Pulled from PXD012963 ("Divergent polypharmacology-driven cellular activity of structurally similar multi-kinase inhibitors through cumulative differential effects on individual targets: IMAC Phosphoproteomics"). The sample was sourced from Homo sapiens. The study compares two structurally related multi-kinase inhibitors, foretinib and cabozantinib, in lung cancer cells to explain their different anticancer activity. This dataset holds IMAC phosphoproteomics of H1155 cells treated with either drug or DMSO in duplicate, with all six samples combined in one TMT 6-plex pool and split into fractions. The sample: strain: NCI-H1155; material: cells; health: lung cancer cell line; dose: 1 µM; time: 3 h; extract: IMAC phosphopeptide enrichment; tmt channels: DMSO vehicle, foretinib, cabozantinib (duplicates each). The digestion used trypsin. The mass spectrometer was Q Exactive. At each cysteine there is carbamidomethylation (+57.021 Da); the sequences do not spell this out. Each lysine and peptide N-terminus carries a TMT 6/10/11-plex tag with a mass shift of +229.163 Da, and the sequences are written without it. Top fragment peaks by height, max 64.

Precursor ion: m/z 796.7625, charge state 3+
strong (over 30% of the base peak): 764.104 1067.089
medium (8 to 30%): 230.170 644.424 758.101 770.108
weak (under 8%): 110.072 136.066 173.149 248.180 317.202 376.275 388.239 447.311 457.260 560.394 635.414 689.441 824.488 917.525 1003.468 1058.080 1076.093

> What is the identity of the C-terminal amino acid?
Lysine, K.

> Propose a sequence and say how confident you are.
SAS[Phospho]WGSTDQLKEIAK [0.98]

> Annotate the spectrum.
230.170,cleaved tag
317.202,b_1
376.275,y_1
388.239,b_2
447.311,y_2
457.260,b_3-H3PO4
560.394,y_3
635.414,y_7-H2O++
644.424,y_7++
689.441,y_4
764.104,parent-H3PO4+++
824.488,y_11++
917.525,y_12++
1003.468,b_8-H3PO4

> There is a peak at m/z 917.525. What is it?
At m/z 917.525 the ion is y_12++, which denotes the last 12 residues (WGSTDQLKEIAK), charge 2+.

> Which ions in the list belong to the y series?
y1, y2, y3, y4, y7, y11 and y12.

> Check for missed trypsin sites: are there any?
Cleavage was missed after K11, for a total of 1.